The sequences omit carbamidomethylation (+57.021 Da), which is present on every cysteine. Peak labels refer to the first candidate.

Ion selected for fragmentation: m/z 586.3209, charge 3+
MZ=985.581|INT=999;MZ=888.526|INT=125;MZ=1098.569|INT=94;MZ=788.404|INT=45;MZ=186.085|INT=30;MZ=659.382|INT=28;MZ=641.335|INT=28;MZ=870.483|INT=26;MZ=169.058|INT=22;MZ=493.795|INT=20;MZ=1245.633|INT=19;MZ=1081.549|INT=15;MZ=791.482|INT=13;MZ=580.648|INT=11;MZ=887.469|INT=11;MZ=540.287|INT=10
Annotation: 540.287 [y4], 641.335 [y5 +T], 788.404 [y6 +F], 887.469 [y7 +V], 1098.569 [y9 +PN], 1245.633 [y10 +F], 659.382 [b6], 870.483 [b8 +PN], 1081.549 [y9-NH3], 580.648 [precursor-NH3+++]
Potential peptides:
* KQLAAFPNVFTHVER (good)
Mods: none
Chemical formula: C81H125N23O21
Share of listed intensity explained: 19%
Bond coverage: 6 of 14
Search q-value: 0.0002

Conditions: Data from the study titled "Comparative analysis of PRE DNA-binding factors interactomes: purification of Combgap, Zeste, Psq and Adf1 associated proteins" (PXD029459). The sample originates from Drosophila melanogaster. Experimental condition: strain: S2 cells; material: nuclear extract; extract: immunoprecipitation eluate. The proteins were cleaved with trypsin. Acquisition was done on Orbitrap Fusion Lumos.